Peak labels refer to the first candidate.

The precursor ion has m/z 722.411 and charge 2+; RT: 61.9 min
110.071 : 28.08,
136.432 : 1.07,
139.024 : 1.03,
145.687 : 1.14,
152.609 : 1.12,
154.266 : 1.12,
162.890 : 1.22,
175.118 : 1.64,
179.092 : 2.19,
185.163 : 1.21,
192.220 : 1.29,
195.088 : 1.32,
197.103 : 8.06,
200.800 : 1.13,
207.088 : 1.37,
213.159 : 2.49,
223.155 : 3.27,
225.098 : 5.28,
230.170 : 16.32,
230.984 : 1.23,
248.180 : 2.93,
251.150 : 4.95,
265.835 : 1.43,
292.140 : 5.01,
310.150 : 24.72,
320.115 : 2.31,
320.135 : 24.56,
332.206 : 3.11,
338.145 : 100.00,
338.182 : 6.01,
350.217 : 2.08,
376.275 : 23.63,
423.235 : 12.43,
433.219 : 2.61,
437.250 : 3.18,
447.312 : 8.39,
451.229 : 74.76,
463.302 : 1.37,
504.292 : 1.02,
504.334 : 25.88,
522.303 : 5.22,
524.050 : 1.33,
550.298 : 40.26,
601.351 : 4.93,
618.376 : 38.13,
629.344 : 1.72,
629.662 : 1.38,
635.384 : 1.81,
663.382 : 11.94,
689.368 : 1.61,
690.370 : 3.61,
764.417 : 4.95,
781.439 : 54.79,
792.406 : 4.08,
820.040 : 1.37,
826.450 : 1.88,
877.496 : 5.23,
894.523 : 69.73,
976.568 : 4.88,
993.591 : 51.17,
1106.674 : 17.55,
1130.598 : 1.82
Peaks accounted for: y1 = 376.28; y2 = 447.31; y3 = 504.33; y4 = 618.38; y5 = 781.44; y6 = 894.52; y7 = 993.59; y8 = 1106.67; b3 = 338.15; b4 = 451.23; b5 = 550.30; b6 = 663.38; b7 = 826.45; y4-NH3 = 601.35; y5-NH3 = 764.42; y6-NH3 = 877.50; y7-NH3 = 976.57; b3-H2O = 320.14; b4-H2O = 433.22; a3 = 310.15; a4 = 423.24; a5 = 522.30; a6 = 635.38; internal-LV-CO = 185.16; internal-SH-CO = 197.10; internal-SH-H2O = 207.09; internal-LV = 213.16; internal-HL-CO = 223.16; internal-SH = 225.10; internal-HL = 251.15; internal-SHL = 338.18; internal-HLV = 350.22; internal-SHLV = 437.25; internal-HLVL = 463.30; H immonium = 110.07; intact tag = 230.17
First choice: [+42.0106]-ASHLVLYNGAK[+229.1629], probability 99%
Monoisotopic mass: 1442.8085 Da
Backbone bonds with an ion: 8 of 10
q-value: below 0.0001
Protein: NADP-dependent oxidoreductase domain-containing protein (AKR1B1, A0ABI7WVV1)
Protein's organism: Felis catus
Measured neutral mass: 1442.807 Da
Order taken from the database: A1-H3

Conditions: Species sampled: Felis catus. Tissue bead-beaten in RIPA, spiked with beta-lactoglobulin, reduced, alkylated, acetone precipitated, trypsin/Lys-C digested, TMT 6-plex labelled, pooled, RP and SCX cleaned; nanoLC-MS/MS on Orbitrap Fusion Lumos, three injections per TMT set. The sample: material: kidney medulla. Cleaved with trypsin. Data were collected on Orbitrap Fusion Lumos.